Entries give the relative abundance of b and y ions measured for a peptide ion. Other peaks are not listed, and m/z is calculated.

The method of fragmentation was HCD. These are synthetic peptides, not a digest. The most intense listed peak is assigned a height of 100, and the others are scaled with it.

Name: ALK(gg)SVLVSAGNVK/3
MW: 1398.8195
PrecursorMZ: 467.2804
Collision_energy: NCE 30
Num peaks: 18
147.11 5 y1
185.13 4 b2
246.18 5 y2
288.16 3 y6++
337.70 2 y7++
360.22 3 y3
363.73 1 b6++
417.25 23 y4
427.27 7 b3
488.28 23 y5
514.30 3 b4
575.31 100 y6
608.36 1 y11++
613.37 21 b5
674.38 31 y7
726.45 31 b6
787.47 6 y8
825.52 2 b7

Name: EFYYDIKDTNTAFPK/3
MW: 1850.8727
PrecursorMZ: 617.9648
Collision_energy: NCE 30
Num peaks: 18
147.11 9 y1
244.17 100 y2
277.12 18 b2
391.23 23 y3
462.27 12 y4
511.27 47 y9++
563.32 13 y5
567.81 45 y10++
625.32 59 y11++
677.36 10 y6
706.86 83 y12++
778.41 20 y7
788.39 49 y13++
861.92 3 y14++
893.44 42 y8
1021.53 23 y9
1134.62 5 y10
1249.64 3 y11

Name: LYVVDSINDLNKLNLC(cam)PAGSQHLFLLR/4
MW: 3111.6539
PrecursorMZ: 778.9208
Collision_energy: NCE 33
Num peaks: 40
175.12 17 y1
277.15 100 b2
288.20 5 y2
376.22 23 b3
399.75 6 y6++
401.29 7 y3
475.29 2 b4
535.81 8 y9++
548.36 18 y4
571.33 8 y10++
590.32 5 b5
619.85 46 y11++
661.44 13 y5
699.87 12 y12++
756.41 4 y13++
775.08 3 y20+++
798.50 13 y6
801.43 2 b14++
813.43 8 y14++
841.79 3 y22+++
869.97 7 y15++
880.13 5 y23+++
913.15 5 y24+++
926.56 8 y7
934.02 6 y16++
942.49 2 b25+++
991.04 6 y17++
1013.59 11 y8
1019.50 2 b9
1047.59 3 y18++
1050.54 4 b19++
1070.61 24 y9
1105.10 4 y19++
1141.65 10 y10
1162.12 8 y20++
1238.70 69 y11
1319.69 3 y23++
1398.73 11 y12
1511.82 2 y13
1625.86 4 y14

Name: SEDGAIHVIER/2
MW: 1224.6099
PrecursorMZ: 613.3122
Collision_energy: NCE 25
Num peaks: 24
175.12 16 y1
217.08 22 b2
304.16 11 y2
327.19 12 y5++
332.11 13 b3
383.73 10 y6++
389.13 8 b4
417.25 27 y3
419.25 3 y7++
447.76 76 y8++
460.17 32 b5
505.27 91 y9++
516.31 32 y4
569.80 10 y10++
573.25 12 b6
653.37 100 y5
710.31 23 b7
766.46 47 y6
809.38 19 b8
837.49 12 y7
894.52 19 y8
922.46 7 b9
1009.54 43 y9
1051.51 11 b10

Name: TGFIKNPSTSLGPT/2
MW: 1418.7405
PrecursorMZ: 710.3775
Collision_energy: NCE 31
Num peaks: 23
120.07 2 y1
159.08 3 b2
217.12 100 y2
274.14 42 y3
306.14 22 b3
387.22 5 y4
419.23 7 b4
474.26 3 y5
517.27 1 b10++
547.32 2 b5
575.30 1 y6
602.32 1 b12++
661.37 15 b6
758.42 1 b7
759.39 6 y8
845.45 2 b8
873.43 1 y9
946.50 4 b9
1001.53 6 y10
1033.53 7 b10
1114.61 2 y11
1146.62 11 b11
1203.64 15 b12

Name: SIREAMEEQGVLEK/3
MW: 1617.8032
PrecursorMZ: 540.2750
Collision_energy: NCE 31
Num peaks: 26
147.11 34 y1
201.12 8 b2
276.16 30 y2
279.16 8 b5++
337.20 6 y6++
344.68 6 b6++
357.22 8 b3
389.24 48 y3
409.20 8 b7++
473.72 6 b8++
486.27 10 b4
488.31 12 y4
545.33 92 y5
557.30 80 b5
566.26 8 b10++
615.79 2 b11++
672.33 6 b12++
673.39 42 y6
688.34 100 b6
709.85 18 y12++
766.39 2 y13++
802.43 38 y7
817.39 72 b7
931.47 26 y8
946.43 28 b8
1131.51 6 b10

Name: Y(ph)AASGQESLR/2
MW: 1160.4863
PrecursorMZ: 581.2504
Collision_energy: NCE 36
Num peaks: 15
175.12 15 y1
288.20 4 y2
315.07 58 b2
316.67 2 y5++
375.24 21 y3
386.11 8 b3
388.70 2 y7++
424.22 1 y8++
473.14 2 b4
504.28 20 y4
632.34 11 y5
689.36 61 y6
776.39 100 y7
847.43 70 y8
918.46 11 y9

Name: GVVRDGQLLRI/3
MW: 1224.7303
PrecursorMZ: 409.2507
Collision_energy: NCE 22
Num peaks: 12
132.10 2 y1
157.10 9 b2
257.69 2 y4++
288.20 2 y2
356.69 1 b7++
401.29 13 y3
485.79 9 y8++
514.37 13 y4
535.33 100 y9++
547.83 1 b10++
584.32 2 b6
712.37 7 b7

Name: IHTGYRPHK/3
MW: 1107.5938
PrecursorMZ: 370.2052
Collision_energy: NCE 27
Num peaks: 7
147.11 71 y1
251.15 66 b2
429.73 100 y7++
481.75 23 b8++
498.26 67 y8++
757.41 44 y6
858.46 24 y7